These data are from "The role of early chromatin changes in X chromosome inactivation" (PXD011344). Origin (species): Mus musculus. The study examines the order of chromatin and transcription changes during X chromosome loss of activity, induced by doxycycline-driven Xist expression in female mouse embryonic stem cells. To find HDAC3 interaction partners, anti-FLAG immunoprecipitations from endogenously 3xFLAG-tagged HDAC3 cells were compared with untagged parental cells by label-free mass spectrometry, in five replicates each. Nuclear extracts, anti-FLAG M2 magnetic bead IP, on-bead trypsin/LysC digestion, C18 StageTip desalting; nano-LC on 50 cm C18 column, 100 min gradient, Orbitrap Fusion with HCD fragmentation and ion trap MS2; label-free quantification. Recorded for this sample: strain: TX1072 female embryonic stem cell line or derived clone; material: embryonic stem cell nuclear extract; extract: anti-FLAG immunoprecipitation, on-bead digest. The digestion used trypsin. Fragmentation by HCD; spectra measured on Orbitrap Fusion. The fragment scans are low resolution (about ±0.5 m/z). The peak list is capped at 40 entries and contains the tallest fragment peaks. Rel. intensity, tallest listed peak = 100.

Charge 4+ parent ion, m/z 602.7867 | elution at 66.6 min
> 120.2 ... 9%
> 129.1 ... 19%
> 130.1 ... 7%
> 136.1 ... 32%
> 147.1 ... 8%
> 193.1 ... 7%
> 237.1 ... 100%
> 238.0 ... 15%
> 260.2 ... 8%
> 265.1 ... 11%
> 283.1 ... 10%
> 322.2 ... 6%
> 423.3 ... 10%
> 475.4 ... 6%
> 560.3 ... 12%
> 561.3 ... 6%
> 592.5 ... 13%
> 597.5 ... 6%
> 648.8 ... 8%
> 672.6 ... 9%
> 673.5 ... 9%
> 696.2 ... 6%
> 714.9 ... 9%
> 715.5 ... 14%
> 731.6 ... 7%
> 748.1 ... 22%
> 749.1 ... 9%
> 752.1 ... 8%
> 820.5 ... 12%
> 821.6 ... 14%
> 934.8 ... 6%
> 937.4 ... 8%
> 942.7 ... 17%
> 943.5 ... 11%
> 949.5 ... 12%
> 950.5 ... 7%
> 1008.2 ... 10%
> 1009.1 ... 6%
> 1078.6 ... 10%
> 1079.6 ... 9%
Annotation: 147.1 [y_1 +K] | 260.2 [y_2 +L] | 423.3 [y_3 +Y] | 560.3 [y_4 +H] | 820.5 [y_6 +FI] | 949.5 [y_7 +E] | 475.4 [y_7^2] | 1078.6 [y_8 +E] | 942.7 [y_15^2] | 1008.2 [y_16^2 +M] | 672.6 [y_16^3] | 696.2 [y_17^3 +A] | 265.1 [b_2 +TY] | 322.2 [b_3 +G] | 129.1 [y_1-18] | 592.5 [b_11-18^2] | 237.1 [a_2] | 120.2 [Imm-F] | 136.1 [Imm-Y] | 950.5 [y_7+i] | 1079.6 [y_8+i]
Candidate: TYGAMDDKTAFQEEFIHYLK selected as M+1 [90%]
Molecular formula: C110H159N25O34S
Bond coverage: 11 of 19
Source protein: Non-SMC condensin I complex, subunit G (Ncapg, E9PWG6)
Position in protein: 34-53
Order not shown by the fragments: T1-Y2, D6-Q12, F15-I16